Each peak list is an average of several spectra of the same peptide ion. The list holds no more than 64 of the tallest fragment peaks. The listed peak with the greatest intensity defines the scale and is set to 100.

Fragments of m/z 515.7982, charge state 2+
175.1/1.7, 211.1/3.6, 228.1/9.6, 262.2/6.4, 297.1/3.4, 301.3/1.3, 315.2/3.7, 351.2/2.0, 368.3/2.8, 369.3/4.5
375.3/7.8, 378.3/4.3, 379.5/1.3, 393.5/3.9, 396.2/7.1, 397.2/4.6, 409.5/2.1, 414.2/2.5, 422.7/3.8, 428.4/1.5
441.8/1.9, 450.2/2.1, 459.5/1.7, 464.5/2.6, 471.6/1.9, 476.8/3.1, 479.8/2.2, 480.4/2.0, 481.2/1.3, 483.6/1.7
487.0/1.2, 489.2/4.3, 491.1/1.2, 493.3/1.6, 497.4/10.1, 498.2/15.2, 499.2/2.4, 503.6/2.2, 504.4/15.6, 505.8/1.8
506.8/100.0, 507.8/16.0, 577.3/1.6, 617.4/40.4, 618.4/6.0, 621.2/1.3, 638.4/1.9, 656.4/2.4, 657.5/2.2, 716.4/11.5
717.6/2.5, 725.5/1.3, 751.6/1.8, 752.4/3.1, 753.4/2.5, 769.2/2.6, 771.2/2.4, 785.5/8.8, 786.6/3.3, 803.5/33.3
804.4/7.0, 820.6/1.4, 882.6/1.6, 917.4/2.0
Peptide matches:
#1 LNSVLELSR [0.99]
Formula: C44H79N13O15; Calculated mass: 1029.5819 Da; Bond coverage: 6 of 8; Protein's organism: Schizosaccharomyces pombe; Order not shown by the fragments: L1-N2, S8-R9
Annotated peaks: b2-NH3 = 211.1, b2 = 228.1, y2 = 262.2, b3-H2O = 297.1, b3 = 315.2, y3 = 375.3, b4-H2O = 396.2, b4 = 414.2, y4 = 504.4, prec-H2O^2 = 506.8, y5 = 617.4, y5+i = 618.4, b6 = 656.4, y6 = 716.4, y6+i = 717.6, b7-NH3 = 752.4, y7-H2O = 785.5, y7-H2O+i = 786.6, y7 = 803.5, y7+i = 804.4

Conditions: The sample was prepared from Schizosaccharomyces pombe. The spectra were recorded with CID fragmentation. Fragments were measured at unit resolution, so match them within 0.5 m/z.